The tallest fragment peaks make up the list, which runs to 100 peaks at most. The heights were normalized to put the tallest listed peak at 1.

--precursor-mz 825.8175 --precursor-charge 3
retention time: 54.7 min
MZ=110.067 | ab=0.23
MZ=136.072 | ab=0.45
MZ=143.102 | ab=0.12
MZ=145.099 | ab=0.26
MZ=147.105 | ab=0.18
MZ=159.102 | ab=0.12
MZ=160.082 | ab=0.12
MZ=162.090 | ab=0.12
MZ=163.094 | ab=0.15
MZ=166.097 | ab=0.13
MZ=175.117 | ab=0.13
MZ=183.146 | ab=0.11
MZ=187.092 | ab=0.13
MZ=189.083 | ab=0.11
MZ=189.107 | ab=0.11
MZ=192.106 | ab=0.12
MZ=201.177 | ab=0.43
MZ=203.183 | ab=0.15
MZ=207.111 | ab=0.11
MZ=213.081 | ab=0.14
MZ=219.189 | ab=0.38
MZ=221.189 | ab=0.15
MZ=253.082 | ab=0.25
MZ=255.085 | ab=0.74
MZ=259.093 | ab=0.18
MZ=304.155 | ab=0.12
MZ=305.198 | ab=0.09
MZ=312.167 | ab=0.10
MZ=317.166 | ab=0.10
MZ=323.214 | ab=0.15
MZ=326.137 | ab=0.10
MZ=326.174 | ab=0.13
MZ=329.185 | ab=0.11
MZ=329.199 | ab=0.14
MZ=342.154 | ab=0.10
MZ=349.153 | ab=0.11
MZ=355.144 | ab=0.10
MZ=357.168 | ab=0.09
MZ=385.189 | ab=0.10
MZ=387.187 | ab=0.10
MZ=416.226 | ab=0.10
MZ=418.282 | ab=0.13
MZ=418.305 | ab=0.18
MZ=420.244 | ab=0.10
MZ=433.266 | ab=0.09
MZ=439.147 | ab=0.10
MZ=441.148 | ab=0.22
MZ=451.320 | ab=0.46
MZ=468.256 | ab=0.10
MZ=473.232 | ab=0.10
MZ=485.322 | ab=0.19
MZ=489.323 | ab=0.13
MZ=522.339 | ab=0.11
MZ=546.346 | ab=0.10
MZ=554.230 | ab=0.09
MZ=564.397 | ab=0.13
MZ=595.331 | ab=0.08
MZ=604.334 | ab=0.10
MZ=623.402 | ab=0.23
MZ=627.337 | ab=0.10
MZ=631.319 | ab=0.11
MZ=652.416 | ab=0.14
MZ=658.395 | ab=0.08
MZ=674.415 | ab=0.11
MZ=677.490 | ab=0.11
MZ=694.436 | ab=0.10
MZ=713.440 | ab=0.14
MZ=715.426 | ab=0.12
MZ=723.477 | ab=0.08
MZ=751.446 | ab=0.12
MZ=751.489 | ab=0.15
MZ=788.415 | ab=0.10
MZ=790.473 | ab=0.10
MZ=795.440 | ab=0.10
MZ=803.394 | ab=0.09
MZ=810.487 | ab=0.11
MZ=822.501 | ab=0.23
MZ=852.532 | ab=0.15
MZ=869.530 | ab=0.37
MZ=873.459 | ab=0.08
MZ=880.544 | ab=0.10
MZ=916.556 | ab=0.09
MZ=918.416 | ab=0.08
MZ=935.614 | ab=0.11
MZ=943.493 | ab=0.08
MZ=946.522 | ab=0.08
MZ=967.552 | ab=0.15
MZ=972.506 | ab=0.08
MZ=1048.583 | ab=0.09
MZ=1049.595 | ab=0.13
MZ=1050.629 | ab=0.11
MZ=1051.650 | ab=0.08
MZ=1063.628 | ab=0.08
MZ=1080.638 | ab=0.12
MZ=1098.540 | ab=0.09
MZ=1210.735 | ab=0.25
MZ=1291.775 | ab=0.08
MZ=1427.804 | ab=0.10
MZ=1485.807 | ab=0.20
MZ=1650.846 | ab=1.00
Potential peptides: {"[iTRAQ8plex]-QLQLEFLDHGVLTLLK[iTRAQ8plex]": 0.90}
Modifications: an iTRAQ 8-plex tag on the N-terminus and an iTRAQ 8-plex tag on K16
Monoisotopic mass: 2474.4722 Da
Matched intensity: 9%
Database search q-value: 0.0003
Residues the ladder does not order: L4-E5, L7-G10, V11-T13
What each peak is: 451.320 is y1 | 564.397 is y2 | 677.490 is y3 | 433.266 is b1 | 546.346 is b2 | 674.415 is b3 | 916.556 is b5 | 1063.628 is b6 | 1485.807 is b10

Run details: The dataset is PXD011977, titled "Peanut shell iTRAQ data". This one is from Arachis hypogaea. Sample conditions: run type: fraction series; material: shell; extract: high-pH reversed-phase peptide fraction; itraq channels: mixed treatment conditions. Proteins were proteolysed with trypsin. Acquisition was done on TripleTOF 5600.